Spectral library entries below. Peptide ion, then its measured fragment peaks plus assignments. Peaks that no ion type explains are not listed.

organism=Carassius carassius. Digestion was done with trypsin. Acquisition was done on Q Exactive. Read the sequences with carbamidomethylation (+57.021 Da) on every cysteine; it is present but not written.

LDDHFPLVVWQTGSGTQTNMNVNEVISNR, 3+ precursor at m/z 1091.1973
159.092	14	Imm-W
175.119	6	y1
289.159	13	y2
376.194	69	y3
489.276	43	y4
588.340	11	y5
628.273	60	b5
717.390	16	y6
831.437	93	y7
838.399	14	b7
937.471	69	b8
1036.541	100	b9
1044.531	58	y9
1175.586	17	y10
1390.671	45	y12
1820.835	26	y17
Estimated confidence: 99%